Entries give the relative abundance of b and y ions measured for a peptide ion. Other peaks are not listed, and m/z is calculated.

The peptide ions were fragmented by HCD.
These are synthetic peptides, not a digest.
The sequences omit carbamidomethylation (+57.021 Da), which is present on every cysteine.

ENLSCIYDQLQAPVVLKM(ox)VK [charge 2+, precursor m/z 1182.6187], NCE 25
393.2166(13)(y3) 521.3116(28)(y4) 634.3956(42)(y5) 717.3236(41)(b6) 733.4641(29)(y6)
824.4606(12)(y14(2+)) 880.3869(15)(b7) 881.0026(18)(y15(2+)) 929.5853(100)(y8) 961.0179(20)(y16(2+))
995.4139(48)(b8) 1000.6224(74)(y9) 1004.5339(46)(y17(2+)) 1061.0759(36)(y18(2+)) 1118.0974(17)(y19(2+))
1123.4724(16)(b9) 1128.6809(49)(y10) 1236.5565(42)(b10) 1241.7650(46)(y11) 1364.6151(22)(b11)
1369.8236(55)(y12) 1435.6522(47)(b12) 1484.8505(41)(y13) 1647.9138(57)(y14)

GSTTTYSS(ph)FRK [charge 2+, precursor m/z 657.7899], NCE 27
145.0608(9)(b2) 147.1128(33)(y1) 303.2139(11)(y2) 347.1561(34)(b4) 448.2038(32)(b5)
450.2823(47)(y3) 484.7155(40)(y7(2+)) 535.2393(43)(y8(2+)) 585.7632(41)(y9(2+)) 611.2672(21)(b6)
617.2807(25)(y4) 629.2792(22)(y10(2+)) 704.3127(56)(y5) 867.3760(99)(y6) 968.4237(100)(y7)
1069.4714(57)(y8)

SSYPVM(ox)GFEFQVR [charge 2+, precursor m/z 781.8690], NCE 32
175.0713(5)(b2) 175.1190(16)(y1) 274.1874(6)(y2) 338.1347(3)(b3) 402.2459(8)(y3)
435.1874(7)(b4) 515.2448(12)(y8(2+)) 534.2559(2)(b5) 549.3143(21)(y4) 564.7789(10)(y9(2+))
613.3054(100)(y10(2+)) 678.3569(23)(y5) 681.2913(2)(b6) 694.8370(29)(y11(2+)) 825.4254(17)(y6)
882.4468(91)(y7) 1029.4822(70)(y8) 1128.5507(20)(y9) 1225.6034(38)(y10) 1388.6191(2)(b12)

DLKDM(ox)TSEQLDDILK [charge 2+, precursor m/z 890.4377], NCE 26
147.1128(24)(y1) 229.1183(5)(b2) 260.1969(37)(y2) 357.2133(8)(b3) 373.2809(22)(y3)
472.2402(24)(b4) 488.3079(29)(y4) 532.7319(2)(b9(2+)) 603.3348(17)(y5) 619.2756(15)(b5)
646.7874(5)(b11(2+)) 704.3008(20)(b12(2+)) 716.4189(12)(y6) 720.3232(12)(b6) 760.8429(7)(b13(2+))
776.3821(100)(y13(2+)) 807.3553(5)(b7) 817.3849(5)(b14(2+)) 832.9242(90)(y14(2+)) 844.4775(14)(y7)
936.3979(10)(b8) 973.5201(10)(y8) 1060.5521(25)(y9) 1064.4564(7)(b9) 1161.5997(22)(y10)
1177.5405(7)(b10) 1292.5675(14)(b11) 1308.6351(15)(y11) 1407.5944(17)(b12) 1423.6621(39)(y12)
1520.6785(12)(b13) 1551.7571(3)(y13) 1633.7626(7)(b14)

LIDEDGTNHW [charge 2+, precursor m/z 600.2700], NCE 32
227.1754(23)(b2) 342.1561(21)(y2) 342.2024(10)(b3) 456.1990(6)(y3) 557.2466(3)(y4)
614.2681(21)(y5) 729.2951(16)(y6) 858.3376(14)(y7) 973.3646(100)(y8) 1086.4487(12)(y9)

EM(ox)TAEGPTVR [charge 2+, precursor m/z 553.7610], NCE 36
175.1190(15)(y1) 274.1874(4)(y2) 277.0853(11)(b2) 375.2350(2)(y3) 378.1329(2)(b3)
472.2878(17)(y4) 529.3093(100)(y5) 658.3519(66)(y6) 729.3890(37)(y7) 830.4366(58)(y8)

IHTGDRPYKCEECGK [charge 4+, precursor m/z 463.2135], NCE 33
147.1128(15)(y1) 204.1343(26)(y2) 251.1503(75)(b2) 340.6774(4)(b6(2+)) 352.1979(4)(b3)
364.1649(45)(y3) 390.8354(2)(y9(3+)) 391.6440(17)(y6(2+)) 442.8692(13)(y10(3+)) 453.2154(2)(b11(3+))
455.6915(10)(y7(2+)) 470.7354(5)(b8(2+)) 481.2115(3)(y11(3+)) 493.2075(28)(y4) 500.2186(16)(y12(3+))
524.2463(4)(b5) 533.9012(100)(y13(3+)) 534.7829(2)(b9(2+)) 537.2231(23)(y8(2+)) 549.5732(5)(b13(3+))
568.5803(13)(b14(3+)) 579.5875(98)(y14(3+)) 585.7495(15)(y9(2+)) 622.2501(28)(y5) 663.8001(11)(y10(2+))
721.3136(9)(y11(2+)) 749.8243(41)(y12(2+)) 782.2808(29)(y6) 800.3481(32)(y13(2+)) 823.8561(3)(b13(2+))
910.3757(5)(y7) 1073.4391(1)(y8) 1170.4918(3)(y9)

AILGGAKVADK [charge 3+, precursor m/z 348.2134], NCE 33
147.1128(52)(y1) 185.1284(40)(b2) 262.1397(35)(y2) 280.6738(8)(y5(2+)) 316.1923(11)(y6(2+))
333.1768(43)(y3) 344.7030(30)(y7(2+)) 373.2138(100)(y8(2+)) 429.7558(28)(y9(2+)) 432.2453(59)(y4)
486.2979(1)(y10(2+)) 560.3402(22)(y5) 631.3774(9)(y6) 688.3988(20)(y7) 745.4203(80)(y8)
858.5043(4)(y9)

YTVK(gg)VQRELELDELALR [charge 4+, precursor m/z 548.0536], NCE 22
175.1190(8)(y1) 180.1237(3)(y3(2+)) 236.6657(12)(y4(2+)) 265.1183(6)(b2) 288.2030(22)(y2)
301.1870(3)(y5(2+)) 358.7005(6)(y6(2+)) 359.2401(100)(y3) 415.2425(3)(y7(2+)) 454.2455(6)(b10(3+))
472.3242(48)(y4) 491.9402(3)(b11(3+)) 495.2800(2)(b7(2+)) 530.2825(21)(b12(3+)) 559.8013(3)(b8(2+))
573.2967(8)(b13(3+)) 601.3668(26)(y5) 606.3246(2)(b4) 610.9914(1)(b14(3+)) 616.3433(9)(b9(2+))
642.3654(4)(y15(3+)) 672.3651(4)(b16(3+)) 678.8777(1)(y11(2+)) 680.8646(58)(b10(2+)) 705.3930(2)(b5)
716.3937(17)(y6) 737.4066(21)(b11(2+)) 794.9201(36)(b12(2+)) 829.4778(2)(y7) 859.4414(56)(b13(2+))
915.9835(4)(b14(2+))

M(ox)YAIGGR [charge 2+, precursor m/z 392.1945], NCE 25
175.1190(3)(y1) 232.1404(2)(y2) 289.1619(47)(y3) 311.1060(28)(b2) 382.1431(24)(b3)
402.2459(58)(y4) 473.2831(100)(y5) 495.2272(2)(b4) 636.3464(22)(y6)